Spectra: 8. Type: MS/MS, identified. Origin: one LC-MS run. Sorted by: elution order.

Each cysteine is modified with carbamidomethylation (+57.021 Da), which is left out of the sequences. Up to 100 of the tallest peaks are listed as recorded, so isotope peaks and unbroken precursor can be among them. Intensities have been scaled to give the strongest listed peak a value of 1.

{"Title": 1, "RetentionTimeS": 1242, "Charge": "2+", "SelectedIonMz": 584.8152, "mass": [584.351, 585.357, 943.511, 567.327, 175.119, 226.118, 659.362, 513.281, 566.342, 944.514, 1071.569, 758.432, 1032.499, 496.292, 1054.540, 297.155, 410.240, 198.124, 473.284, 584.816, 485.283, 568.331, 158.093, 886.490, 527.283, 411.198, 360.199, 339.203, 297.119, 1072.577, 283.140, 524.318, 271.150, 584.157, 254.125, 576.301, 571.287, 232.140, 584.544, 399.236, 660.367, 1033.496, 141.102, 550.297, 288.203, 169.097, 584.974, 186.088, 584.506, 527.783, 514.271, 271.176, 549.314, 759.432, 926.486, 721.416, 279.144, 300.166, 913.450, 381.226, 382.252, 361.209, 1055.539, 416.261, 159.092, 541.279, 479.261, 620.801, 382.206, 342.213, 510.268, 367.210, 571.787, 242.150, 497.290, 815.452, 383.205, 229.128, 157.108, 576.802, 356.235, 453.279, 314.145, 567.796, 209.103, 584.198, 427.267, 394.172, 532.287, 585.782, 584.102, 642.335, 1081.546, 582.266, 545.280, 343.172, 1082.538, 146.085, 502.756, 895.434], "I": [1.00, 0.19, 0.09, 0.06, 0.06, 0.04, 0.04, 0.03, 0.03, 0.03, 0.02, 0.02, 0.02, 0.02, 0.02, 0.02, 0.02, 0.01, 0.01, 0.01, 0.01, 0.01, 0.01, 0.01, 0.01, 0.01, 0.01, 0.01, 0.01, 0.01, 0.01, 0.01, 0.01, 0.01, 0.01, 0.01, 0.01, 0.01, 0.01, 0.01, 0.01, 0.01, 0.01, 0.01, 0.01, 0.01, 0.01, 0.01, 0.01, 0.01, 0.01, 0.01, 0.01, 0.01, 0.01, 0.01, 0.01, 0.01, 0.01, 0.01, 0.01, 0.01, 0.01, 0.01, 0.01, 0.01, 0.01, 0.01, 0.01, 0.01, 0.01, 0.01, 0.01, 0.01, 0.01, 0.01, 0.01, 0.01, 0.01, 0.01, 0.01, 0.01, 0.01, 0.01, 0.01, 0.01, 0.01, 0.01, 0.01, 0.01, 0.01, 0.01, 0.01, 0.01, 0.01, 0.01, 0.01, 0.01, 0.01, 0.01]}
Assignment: PQGQVWLQGR
ID confidence: 99%
Close rivals: none
Formula: C52H81N17O14 | Cleavages seen: 9 of 9 | Measured neutral mass: 1167.616 Da
Assignments:
175.12: y_1
232.14: y_2
360.20: y_3
473.28: y_4
659.36: y_5
758.43: y_6
886.49: y_7
943.51: y_8
1071.57: y_9
226.12: b_2
283.14: b_3
411.20: b_4
510.27: b_5
157.11: y_1-H2O
158.09: y_1-NH3
343.17: y_3-NH3
642.34: y_5-NH3
926.49: y_8-NH3
1054.54: y_9-NH3
394.17: b_4-NH3
198.12: a_2
383.21: a_4
576.30: parent-NH3(2+)
584.82: parent(2+)
186.09: int QG
242.15: int LQ
314.15: int QGQ
159.09: imm(W)
576.80: parent-NH3(2+) 13C
660.37: y_5 13C
759.43: y_6 13C
944.51: y_8 13C
1055.54: y_9-NH3 13C
1072.58: y_9 13C

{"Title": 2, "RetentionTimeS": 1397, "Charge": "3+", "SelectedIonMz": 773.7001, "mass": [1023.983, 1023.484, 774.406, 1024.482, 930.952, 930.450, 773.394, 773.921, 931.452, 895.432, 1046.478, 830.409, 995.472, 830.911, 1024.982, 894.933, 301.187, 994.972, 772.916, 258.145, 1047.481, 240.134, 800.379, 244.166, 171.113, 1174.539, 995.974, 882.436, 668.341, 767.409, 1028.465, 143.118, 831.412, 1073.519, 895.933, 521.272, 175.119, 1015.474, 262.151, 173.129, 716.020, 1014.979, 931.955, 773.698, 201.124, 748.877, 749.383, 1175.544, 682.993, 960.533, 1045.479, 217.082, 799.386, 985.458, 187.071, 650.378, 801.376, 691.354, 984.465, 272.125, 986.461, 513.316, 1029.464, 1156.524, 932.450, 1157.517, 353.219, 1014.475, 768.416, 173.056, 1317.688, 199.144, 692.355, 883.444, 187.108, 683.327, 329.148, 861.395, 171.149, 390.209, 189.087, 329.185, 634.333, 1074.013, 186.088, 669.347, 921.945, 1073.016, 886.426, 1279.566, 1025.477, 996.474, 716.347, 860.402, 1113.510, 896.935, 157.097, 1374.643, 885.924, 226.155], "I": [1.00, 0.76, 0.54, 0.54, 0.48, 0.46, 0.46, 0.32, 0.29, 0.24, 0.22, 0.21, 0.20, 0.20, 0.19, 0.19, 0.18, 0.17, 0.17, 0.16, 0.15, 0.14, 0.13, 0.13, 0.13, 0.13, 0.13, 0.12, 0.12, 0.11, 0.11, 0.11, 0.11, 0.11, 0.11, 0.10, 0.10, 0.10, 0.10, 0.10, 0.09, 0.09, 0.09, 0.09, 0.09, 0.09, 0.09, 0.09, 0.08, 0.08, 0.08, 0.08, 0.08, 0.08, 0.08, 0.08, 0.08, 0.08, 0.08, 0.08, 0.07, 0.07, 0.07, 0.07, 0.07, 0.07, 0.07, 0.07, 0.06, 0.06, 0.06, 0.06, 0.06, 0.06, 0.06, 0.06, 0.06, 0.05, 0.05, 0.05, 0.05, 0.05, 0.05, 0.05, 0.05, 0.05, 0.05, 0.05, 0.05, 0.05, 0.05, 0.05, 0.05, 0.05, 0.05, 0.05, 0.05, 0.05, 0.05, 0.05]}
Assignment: GDVGEAEYGRGSEKDVFGYGPK as its M+2 isotope
ID confidence: 99%
Close rivals: none
Formula: C101H149N27O36 | Cleavages seen: 13 of 21 | Measured neutral mass: 2318.078 Da (M+2 peak)
Assignments:
244.17: y_2
301.19: y_3
521.27: y_5
668.34: y_6
767.41: y_7
882.44: y_8
748.88: y_14(2+)
830.41: y_15(2+)
894.93: y_16(2+)
930.45: y_17(2+)
994.97: y_18(2+)
1023.48: y_19(2+)
1073.02: y_20(2+)
173.06: b_2
272.13: b_3
329.15: b_4
226.16: y_2-H2O
885.92: y_16-H2O(2+)
921.95: y_17-NH3(2+)
1014.48: y_19-H2O(2+)
1028.47: b_20-H2O(2+)
157.10: int VG
187.07: int GE
189.09: int SE-CO
217.08: int SE
240.13: int EK-H2O
258.15: int EK
669.35: y_6 13C
749.38: y_14(2+) 13C
768.42: y_7 13C
830.91: y_15(2+) 13C
831.41: y_15(2+) 13C2
883.44: y_8 13C
886.43: y_16-H2O(2+) 13C
895.43: y_16(2+) 13C
895.93: y_16(2+) 13C2
930.95: y_17(2+) 13C
931.45: y_17(2+) 13C2
931.96: y_17(2+) 13C3
995.47: y_18(2+) 13C
995.97: y_18(2+) 13C2
996.47: y_18(2+) 13C3
1014.98: y_19-H2O(2+) 13C
1015.47: y_19-H2O(2+) 13C2
1023.98: y_19(2+) 13C
1024.48: y_19(2+) 13C2
1024.98: y_19(2+) 13C3
1073.52: y_20(2+) 13C
1074.01: y_20(2+) 13C2

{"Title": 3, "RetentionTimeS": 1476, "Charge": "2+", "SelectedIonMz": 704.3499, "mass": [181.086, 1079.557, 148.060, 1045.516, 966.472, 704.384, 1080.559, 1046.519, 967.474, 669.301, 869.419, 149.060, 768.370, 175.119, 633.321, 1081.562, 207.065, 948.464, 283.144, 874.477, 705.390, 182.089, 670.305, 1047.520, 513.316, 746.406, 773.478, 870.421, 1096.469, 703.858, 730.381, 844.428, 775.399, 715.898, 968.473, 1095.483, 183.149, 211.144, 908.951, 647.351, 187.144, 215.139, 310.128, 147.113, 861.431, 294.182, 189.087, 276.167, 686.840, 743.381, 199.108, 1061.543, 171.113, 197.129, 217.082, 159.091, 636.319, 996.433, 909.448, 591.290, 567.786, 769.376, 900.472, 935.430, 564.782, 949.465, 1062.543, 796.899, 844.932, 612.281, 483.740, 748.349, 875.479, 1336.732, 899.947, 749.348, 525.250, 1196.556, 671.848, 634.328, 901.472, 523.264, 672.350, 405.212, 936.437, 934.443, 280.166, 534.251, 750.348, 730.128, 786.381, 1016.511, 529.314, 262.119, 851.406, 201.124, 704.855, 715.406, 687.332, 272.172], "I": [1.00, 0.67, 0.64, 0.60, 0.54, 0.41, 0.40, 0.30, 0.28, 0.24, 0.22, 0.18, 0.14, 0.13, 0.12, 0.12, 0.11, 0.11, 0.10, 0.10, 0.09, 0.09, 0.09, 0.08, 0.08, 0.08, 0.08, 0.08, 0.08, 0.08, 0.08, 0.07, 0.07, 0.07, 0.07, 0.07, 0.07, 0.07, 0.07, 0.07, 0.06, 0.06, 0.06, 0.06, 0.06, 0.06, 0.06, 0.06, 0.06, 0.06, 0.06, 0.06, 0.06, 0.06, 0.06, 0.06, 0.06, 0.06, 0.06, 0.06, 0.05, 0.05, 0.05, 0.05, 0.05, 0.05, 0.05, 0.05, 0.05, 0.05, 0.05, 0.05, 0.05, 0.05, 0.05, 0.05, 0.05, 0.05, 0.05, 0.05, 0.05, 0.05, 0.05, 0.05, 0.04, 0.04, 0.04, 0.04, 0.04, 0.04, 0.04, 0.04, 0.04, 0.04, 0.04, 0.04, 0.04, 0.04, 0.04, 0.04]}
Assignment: LTM[Oxidation]PSDIVEETR as its M+1 isotope
ID confidence: 99%
Close rivals: none
Formula: C58H99N15O23S | Cleavages seen: 10 of 11 | Measured neutral mass: 1406.685 Da (M+1 peak)
Assignments:
175.12: y_1
276.17: y_2
405.21: y_3
534.25: y_4
633.32: y_5
746.41: y_6
861.43: y_7
948.46: y_8
1045.52: y_9
523.26: y_9(2+)
215.14: b_2
197.13: b_2-H2O
187.14: a_2
671.85: parent-CH4SO(2+)
634.33: y_5 13C
672.35: parent-CH4SO(2+) 13C
949.47: y_8 13C
1046.52: y_9 13C
1047.52: y_9 13C2

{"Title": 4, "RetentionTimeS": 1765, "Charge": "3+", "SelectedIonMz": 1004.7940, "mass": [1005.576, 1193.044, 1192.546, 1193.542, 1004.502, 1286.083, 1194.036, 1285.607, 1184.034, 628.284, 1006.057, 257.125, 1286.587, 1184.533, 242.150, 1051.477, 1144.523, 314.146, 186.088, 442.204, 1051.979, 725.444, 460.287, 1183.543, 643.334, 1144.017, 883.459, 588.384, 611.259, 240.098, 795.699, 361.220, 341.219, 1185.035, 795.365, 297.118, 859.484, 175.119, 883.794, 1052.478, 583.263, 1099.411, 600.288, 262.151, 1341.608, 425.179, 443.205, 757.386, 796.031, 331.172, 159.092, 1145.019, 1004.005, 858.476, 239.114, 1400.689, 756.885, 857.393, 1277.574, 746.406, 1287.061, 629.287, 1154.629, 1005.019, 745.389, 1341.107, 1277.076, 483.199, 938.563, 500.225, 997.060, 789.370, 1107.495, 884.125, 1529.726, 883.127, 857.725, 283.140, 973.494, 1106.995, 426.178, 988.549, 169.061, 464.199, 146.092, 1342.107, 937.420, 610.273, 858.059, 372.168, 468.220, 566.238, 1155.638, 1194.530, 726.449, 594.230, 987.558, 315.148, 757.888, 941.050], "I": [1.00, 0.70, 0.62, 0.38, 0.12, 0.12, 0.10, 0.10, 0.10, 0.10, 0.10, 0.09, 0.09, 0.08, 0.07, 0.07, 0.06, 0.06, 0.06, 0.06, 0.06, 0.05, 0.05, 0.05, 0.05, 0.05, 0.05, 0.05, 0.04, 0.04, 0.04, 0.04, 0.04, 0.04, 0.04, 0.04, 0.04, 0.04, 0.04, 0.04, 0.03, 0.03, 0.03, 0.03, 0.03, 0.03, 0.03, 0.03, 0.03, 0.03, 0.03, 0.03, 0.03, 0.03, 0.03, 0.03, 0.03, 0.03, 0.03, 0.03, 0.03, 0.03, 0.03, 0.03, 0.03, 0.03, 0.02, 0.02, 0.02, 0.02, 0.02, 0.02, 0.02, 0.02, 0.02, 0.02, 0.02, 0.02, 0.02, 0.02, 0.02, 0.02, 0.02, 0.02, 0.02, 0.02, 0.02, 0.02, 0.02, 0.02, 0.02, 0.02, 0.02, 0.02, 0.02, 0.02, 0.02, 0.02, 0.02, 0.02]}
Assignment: GQQQWPGQGQEEEEDMSENVHKVVSR as its M+1 isotope
ID confidence: 99%
Close rivals: none
Formula: C124H191N39O47S | Cleavages seen: 17 of 25 | Measured neutral mass: 3011.360 Da (M+1 peak)
Assignments:
175.12: y_1
262.15: y_2
361.22: y_3
460.29: y_4
588.38: y_5
725.44: y_6
938.56: y_8
1154.63: y_10
643.33: y_11(2+)
1400.69: y_12
1529.73: y_13
1051.48: y_18(2+)
1144.02: y_20(2+)
1192.55: y_21(2+)
186.09: b_2
314.15: b_3
442.20: b_4
628.28: b_5
1107.00: y_19-NH3(2+)
1183.54: y_21-H2O(2+)
1184.03: y_21-NH3(2+)
1277.08: y_22-NH3(2+)
1341.11: y_23-NH3(2+)
169.06: b_2-NH3
297.12: b_3-NH3
425.18: b_4-NH3
610.27: b_5-H2O
611.26: b_5-NH3
600.29: a_5
257.13: int QQ
283.14: int PGQ
315.15: int QW
443.21: int QQW
468.22: int PGQGQ
159.09: imm(W)
629.29: b_5 13C
726.45: y_6 13C
1051.98: y_18(2+) 13C
1052.48: y_18(2+) 13C2
1107.50: y_19-NH3(2+) 13C
1144.52: y_20(2+) 13C
1145.02: y_20(2+) 13C2
1155.64: y_10 13C
1184.53: y_21-NH3(2+) 13C
1185.04: y_21-NH3(2+) 13C2
1193.04: y_21(2+) 13C
1193.54: y_21(2+) 13C2
1194.04: y_21(2+) 13C3
1277.57: y_22-NH3(2+) 13C
1341.61: y_23-NH3(2+) 13C
1342.11: y_23-NH3(2+) 13C2

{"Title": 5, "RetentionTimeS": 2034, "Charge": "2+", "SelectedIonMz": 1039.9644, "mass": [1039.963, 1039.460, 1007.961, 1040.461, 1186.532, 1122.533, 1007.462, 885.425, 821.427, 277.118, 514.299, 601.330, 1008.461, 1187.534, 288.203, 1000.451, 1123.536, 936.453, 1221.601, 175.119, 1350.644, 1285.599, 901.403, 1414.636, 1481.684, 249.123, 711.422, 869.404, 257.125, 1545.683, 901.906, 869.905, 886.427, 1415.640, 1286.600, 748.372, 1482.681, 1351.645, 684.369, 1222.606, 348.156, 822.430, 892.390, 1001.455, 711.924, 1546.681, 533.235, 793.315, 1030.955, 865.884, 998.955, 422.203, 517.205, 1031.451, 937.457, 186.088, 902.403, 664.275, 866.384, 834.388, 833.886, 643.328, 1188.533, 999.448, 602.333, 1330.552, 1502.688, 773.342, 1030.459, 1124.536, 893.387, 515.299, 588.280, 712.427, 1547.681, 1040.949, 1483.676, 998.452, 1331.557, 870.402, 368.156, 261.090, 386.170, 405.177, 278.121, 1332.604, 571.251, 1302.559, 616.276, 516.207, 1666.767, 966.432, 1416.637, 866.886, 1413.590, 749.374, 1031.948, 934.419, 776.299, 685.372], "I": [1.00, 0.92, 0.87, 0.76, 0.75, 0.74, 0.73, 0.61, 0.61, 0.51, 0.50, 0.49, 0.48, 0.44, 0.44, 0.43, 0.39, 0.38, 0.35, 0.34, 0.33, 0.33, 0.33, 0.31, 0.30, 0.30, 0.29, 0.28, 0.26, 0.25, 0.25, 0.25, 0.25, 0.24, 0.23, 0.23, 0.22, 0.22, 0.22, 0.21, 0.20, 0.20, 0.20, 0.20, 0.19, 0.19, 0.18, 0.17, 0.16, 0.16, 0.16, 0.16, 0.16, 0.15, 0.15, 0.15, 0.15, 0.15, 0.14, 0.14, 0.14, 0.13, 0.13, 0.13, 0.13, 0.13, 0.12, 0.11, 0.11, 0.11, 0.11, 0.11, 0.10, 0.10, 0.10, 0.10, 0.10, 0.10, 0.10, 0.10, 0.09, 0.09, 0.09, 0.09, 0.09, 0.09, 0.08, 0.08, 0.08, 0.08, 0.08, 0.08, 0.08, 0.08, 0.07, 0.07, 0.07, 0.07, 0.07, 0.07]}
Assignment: FEAGQMEVWDHM[Oxidation]SPELR as its M+1 isotope
ID confidence: 99%
Close rivals: none
Formula: C90H132N24O29S2 | Cleavages seen: 14 of 16 | Measured neutral mass: 2077.914 Da (M+1 peak)
Assignments:
175.12: y_1
288.20: y_2
514.30: y_4
601.33: y_5
748.37: y_6
885.43: y_7
1000.45: y_8
1186.53: y_9
1285.60: y_10
1414.64: y_11
1545.68: y_12
773.34: y_12(2+)
865.88: y_14(2+)
901.40: y_15(2+)
277.12: b_2
348.16: b_3
405.18: b_4
533.24: b_5
664.28: b_6
793.32: b_7
892.39: b_8
1330.55: b_11
684.37: y_6-CH4SO
821.43: y_7-CH4SO
936.45: y_8-CH4SO
1122.53: y_9-CH4SO
1221.60: y_10-CH4SO
1350.64: y_11-CH4SO
1481.68: y_12-CH4SO
1666.77: y_14-CH4SO
833.89: y_14-CH4SO(2+)
869.40: y_15-CH4SO(2+)
516.21: b_5-NH3
776.30: b_7-NH3
1413.59: b_12-CH4SO
249.12: a_2
1302.56: a_11
1007.46: parent-CH4SO(2+)
1030.46: parent-H2O(2+)
1030.96: parent-NH3(2+)
1039.46: parent(2+)
186.09: int GQ
257.13: int AGQ
261.09: int ME
386.17: int EAGQ
278.12: b_2 13C
515.30: y_4 13C
602.33: y_5 13C
685.37: y_6-CH4SO 13C
749.37: y_6 13C
822.43: y_7-CH4SO 13C
834.39: y_14-CH4SO(2+) 13C
866.38: y_14(2+) 13C
866.89: y_14(2+) 13C2
869.91: y_15-CH4SO(2+) 13C
870.40: y_15-CH4SO(2+) 13C2
886.43: y_7 13C
893.39: b_8 13C
901.91: y_15(2+) 13C
902.40: y_15(2+) 13C2
937.46: y_8-CH4SO 13C
1001.46: y_8 13C
1007.96: parent-CH4SO(2+) 13C
1008.46: parent-CH4SO(2+) 13C2
1031.45: parent-NH3(2+) 13C
1031.95: parent-NH3(2+) 13C2
1039.96: parent(2+) 13C
1040.46: parent(2+) 13C2
1123.54: y_9-CH4SO 13C
1124.54: y_9-CH4SO 13C2
1187.53: y_9 13C
1188.53: y_9 13C2
1222.61: y_10-CH4SO 13C
1286.60: y_10 13C
1331.56: b_11 13C
1351.65: y_11-CH4SO 13C
1415.64: y_11 13C
1416.64: y_11 13C2
1482.68: y_12-CH4SO 13C
1483.68: y_12-CH4SO 13C2
1546.68: y_12 13C
1547.68: y_12 13C2

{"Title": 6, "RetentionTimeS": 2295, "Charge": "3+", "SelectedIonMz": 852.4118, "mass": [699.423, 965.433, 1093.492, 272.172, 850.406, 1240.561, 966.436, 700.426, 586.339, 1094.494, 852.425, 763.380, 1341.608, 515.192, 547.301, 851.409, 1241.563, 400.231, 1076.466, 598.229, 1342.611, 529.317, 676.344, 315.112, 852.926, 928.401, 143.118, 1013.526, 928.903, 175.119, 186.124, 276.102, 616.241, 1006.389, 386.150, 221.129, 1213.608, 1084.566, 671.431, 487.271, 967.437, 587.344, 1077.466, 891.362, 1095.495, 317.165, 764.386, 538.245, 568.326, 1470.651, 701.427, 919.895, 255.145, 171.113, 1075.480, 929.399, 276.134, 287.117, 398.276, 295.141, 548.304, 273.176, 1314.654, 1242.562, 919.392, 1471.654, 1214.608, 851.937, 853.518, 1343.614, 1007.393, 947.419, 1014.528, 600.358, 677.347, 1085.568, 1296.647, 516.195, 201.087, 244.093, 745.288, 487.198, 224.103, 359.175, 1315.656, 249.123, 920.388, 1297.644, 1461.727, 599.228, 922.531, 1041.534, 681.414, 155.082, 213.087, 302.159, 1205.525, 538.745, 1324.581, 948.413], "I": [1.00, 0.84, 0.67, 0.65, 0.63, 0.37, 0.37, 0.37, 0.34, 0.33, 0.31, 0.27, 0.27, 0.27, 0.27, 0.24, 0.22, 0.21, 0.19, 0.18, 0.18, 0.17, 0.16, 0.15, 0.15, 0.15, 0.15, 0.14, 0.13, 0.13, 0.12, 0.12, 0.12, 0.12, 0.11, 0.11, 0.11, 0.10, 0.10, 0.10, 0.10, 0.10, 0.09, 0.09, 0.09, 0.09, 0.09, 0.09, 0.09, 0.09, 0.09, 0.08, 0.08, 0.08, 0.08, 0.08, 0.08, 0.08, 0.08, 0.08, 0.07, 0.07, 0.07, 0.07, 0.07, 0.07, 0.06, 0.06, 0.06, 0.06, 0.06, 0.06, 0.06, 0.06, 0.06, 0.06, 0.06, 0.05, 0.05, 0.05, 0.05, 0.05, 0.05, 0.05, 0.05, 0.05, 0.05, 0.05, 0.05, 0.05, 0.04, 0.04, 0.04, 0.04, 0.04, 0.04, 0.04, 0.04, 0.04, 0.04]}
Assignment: GLMGKVIPGCAETFQDSSEFQPR as its M+1 isotope
ID confidence: 99%
Close rivals: none
Formula: C110H172N30O36S2 | Cleavages seen: 18 of 22 | Measured neutral mass: 2554.214 Da (M+1 peak)
Assignments:
175.12: y_1
272.17: y_2
400.23: y_3
547.30: y_4
676.34: y_5
763.38: y_6
850.41: y_7
965.43: y_8
1093.49: y_9
1240.56: y_10
1341.61: y_11
1470.65: y_12
928.40: y_16(2+)
171.11: b_2
359.18: b_4
487.27: b_5
586.34: b_6
699.42: b_7
1013.53: b_10
1084.57: b_11
1213.61: b_12
1314.65: b_13
1461.73: b_14
255.15: y_2-NH3
947.42: y_8-H2O
1075.48: y_9-H2O
1076.47: y_9-NH3
538.25: y_9-H2O(2+)
1324.58: y_11-NH3
919.39: y_16-H2O(2+)
919.90: y_16-NH3(2+)
568.33: b_6-H2O
681.41: b_7-H2O
1296.65: b_13-H2O
143.12: a_2
671.43: a_7
155.08: int PG
186.12: int GK
201.09: int AE
221.13: int TF-CO
244.09: int QD
249.12: int TF
276.13: int FQ
315.11: int PGC
317.17: int MGK
386.15: int PGCA
398.28: int GKVI
515.19: int PGCAE
616.24: int PGCAET
273.18: y_2 13C
516.20: int PGCAE 13C
538.75: y_9-H2O(2+) 13C
548.30: y_4 13C
587.34: b_6 13C
677.35: y_5 13C
700.43: b_7 13C
701.43: b_7 13C2
764.39: y_6 13C
851.41: y_7 13C
928.90: y_16(2+) 13C
929.40: y_16(2+) 13C2
966.44: y_8 13C
967.44: y_8 13C2
1014.53: b_10 13C
1077.47: y_9-NH3 13C
1085.57: b_11 13C
1094.49: y_9 13C
1095.50: y_9 13C2
1214.61: b_12 13C
1241.56: y_10 13C
1242.56: y_10 13C2
1297.64: b_13-H2O 13C
1315.66: b_13 13C
1342.61: y_11 13C
1343.61: y_11 13C2
1471.65: y_12 13C

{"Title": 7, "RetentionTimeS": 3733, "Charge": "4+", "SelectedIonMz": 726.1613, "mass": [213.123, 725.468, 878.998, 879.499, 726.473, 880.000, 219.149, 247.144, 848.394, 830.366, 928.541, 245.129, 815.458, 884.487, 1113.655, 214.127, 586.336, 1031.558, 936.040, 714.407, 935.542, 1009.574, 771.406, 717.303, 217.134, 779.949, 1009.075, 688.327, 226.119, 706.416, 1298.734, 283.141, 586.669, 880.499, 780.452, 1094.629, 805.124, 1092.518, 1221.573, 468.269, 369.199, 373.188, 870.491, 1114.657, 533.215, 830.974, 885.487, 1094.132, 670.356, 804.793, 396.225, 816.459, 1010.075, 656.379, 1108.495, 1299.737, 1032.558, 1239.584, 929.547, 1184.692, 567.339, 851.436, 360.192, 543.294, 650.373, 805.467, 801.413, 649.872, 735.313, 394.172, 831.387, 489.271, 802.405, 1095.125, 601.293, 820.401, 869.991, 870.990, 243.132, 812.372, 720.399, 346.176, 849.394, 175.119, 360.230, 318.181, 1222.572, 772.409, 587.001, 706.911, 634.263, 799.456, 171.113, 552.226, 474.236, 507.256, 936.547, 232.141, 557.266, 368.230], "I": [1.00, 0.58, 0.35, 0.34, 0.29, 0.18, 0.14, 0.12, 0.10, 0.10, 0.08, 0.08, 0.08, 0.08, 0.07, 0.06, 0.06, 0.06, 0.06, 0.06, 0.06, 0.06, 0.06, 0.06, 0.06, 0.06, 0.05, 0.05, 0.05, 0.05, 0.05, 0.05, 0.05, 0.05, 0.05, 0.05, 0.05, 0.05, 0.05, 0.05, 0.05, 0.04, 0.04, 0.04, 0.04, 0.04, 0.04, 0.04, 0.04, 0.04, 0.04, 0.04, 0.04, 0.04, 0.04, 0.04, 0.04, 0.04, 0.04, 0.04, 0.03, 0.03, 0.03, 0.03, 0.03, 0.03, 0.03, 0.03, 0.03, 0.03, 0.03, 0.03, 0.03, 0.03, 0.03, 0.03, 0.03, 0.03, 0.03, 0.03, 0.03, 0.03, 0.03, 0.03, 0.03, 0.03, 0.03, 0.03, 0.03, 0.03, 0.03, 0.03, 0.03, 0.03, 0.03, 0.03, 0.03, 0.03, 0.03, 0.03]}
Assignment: FVIEPQGLFLPTFLNAGKLTFVVHGR as its M+1 isotope
ID confidence: 99%
Close rivals: none
Formula: C140H214N34O33 | Cleavages seen: 20 of 25 | Protein's organism: Arabidopsis thaliana | Measured neutral mass: 2900.616 Da (M+1 peak)
Assignments:
175.12: y_1
232.14: y_2
369.20: y_3
468.27: y_4
567.34: y_5
714.41: y_6
815.46: y_7
928.54: y_8
1113.66: y_10
1184.69: y_11
1298.73: y_12
649.87: y_12(2+)
706.42: y_13(2+)
779.95: y_14(2+)
879.00: y_16(2+)
586.34: y_16(3+)
935.54: y_17(2+)
1009.08: y_18(2+)
804.79: y_22(3+)
247.14: b_2
360.23: b_3
489.27: b_4
771.41: b_7
884.49: b_8
1031.56: b_9
869.99: y_16-H2O(2+)
870.49: y_16-NH3(2+)
219.15: a_2
283.14: int PQG
318.18: int GLF
346.18: int PTF
396.23: int PQGL
543.29: int PQGLF
656.38: int PQGLFL
586.67: y_16(3+) 13C
587.00: y_16(3+) 13C2
650.37: y_12(2+) 13C
706.91: y_13(2+) 13C
772.41: b_7 13C
780.45: y_14(2+) 13C
805.12: y_22(3+) 13C
816.46: y_7 13C
870.99: y_16-NH3(2+) 13C
879.50: y_16(2+) 13C
880.00: y_16(2+) 13C2
880.50: y_16(2+) 13C3
885.49: b_8 13C
929.55: y_8 13C
936.04: y_17(2+) 13C
936.55: y_17(2+) 13C2
1009.57: y_18(2+) 13C
1010.08: y_18(2+) 13C2
1032.56: b_9 13C
1114.66: y_10 13C
1299.74: y_12 13C

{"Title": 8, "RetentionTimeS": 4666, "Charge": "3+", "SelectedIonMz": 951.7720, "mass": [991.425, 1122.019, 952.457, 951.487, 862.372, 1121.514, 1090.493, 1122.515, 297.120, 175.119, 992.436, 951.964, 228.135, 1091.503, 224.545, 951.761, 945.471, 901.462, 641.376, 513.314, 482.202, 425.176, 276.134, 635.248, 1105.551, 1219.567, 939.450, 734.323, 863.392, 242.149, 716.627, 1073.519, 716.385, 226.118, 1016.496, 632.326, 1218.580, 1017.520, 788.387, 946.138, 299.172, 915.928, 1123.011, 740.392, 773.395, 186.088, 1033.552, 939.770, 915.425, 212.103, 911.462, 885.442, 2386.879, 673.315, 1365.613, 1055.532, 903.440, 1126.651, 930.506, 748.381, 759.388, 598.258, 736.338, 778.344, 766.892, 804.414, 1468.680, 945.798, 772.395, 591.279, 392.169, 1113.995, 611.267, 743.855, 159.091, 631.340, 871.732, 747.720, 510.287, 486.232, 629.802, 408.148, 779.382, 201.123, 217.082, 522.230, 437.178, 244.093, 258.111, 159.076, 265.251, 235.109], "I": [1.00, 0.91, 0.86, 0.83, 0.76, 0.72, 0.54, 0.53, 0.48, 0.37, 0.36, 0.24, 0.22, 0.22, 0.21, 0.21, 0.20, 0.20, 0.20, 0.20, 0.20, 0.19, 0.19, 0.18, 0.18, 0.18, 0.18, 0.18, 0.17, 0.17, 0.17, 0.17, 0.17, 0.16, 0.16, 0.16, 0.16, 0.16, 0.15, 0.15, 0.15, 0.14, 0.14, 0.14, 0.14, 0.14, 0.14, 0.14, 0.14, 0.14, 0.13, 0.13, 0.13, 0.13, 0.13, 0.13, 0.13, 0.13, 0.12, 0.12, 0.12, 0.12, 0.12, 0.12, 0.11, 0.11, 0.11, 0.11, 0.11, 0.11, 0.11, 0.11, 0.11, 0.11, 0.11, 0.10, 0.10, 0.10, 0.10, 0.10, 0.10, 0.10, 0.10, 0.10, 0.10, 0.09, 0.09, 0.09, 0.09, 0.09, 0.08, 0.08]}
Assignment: ASFPEGFMFGTATAAFQVEGAVNEGCR as its M+2 isotope
ID confidence: 90%
Close rivals: none
Formula: C125H183N33O40S2 | Cleavages seen: 10 of 26 | Measured neutral mass: 2852.294 Da (M+2 peak)
Assignments:
175.12: y_1
392.17: y_3
635.25: y_5
734.32: y_6
862.37: y_8
991.43: y_9
1090.49: y_10
1365.61: y_12
159.08: b_2
736.34: b_7
228.14: int GAV
992.44: y_9 13C
1091.50: y_10 13C

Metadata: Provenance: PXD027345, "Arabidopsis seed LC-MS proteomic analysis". Sample source (organism): Arabidopsis thaliana. The sample: strain: Columbia-0; material: germinating seeds; genotype: wild type; extract: total protein, chloroform/methanol precipitation, tryptic digest. Proteins were cut into peptides with trypsin. Spectra were recorded on Q Exactive HF using HCD fragmentation.